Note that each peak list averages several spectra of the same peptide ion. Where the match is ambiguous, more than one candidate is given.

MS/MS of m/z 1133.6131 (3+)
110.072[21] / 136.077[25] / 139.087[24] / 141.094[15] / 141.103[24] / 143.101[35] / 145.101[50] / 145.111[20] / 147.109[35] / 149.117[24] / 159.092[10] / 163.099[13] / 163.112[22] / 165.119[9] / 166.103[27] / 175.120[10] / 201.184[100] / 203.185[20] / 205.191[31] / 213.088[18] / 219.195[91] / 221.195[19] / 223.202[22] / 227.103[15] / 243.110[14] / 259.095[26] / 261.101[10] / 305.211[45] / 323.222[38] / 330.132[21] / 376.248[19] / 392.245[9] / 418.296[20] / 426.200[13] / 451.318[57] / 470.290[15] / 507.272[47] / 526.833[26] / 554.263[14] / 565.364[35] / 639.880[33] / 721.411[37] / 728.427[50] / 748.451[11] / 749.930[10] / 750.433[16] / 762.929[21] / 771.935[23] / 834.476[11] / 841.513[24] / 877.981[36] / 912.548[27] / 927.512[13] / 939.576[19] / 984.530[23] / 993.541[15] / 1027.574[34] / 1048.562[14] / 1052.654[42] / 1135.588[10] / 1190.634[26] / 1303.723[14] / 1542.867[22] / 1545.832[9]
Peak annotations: y1 451.318, y2 565.364, y3 728.427, y4 841.513, y5 912.548, y6 1027.574, y7 1190.634, y8 1303.723, y10 1545.832, b1 392.245, b2 507.272, b3 939.576, b3++ 470.290, b4 1052.654, b4++ 526.833, b6++ 639.880, b7++ 721.411, b8 1542.867, b8++ 771.935, b10++ 877.981, b11++ 927.512, b12++ 984.530, b13++ 1048.562, b8-H2O++ 762.929, int. PD 213.088, int. PE 227.103, int. NQ 243.110, int. PDVN 426.200, int. PDVNQ 554.263, imm. Y 136.077, intact tag 305.211
Best candidate: (+304.21)-SDK(+304.21)LPEYTPDVNQLYDALYNK(+304.21)
Estimated probability: 0.99
Modified residues: an iTRAQ 8-plex tag on the N-terminus, an iTRAQ 8-plex tag on K3 and an iTRAQ 8-plex tag on K21; Intensity explained: 49%; Organism: Escherichia coli; Order not shown by the fragments: P5-E6, P9-D10

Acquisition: Sample origin: Escherichia coli. Ions fragmented via HCD.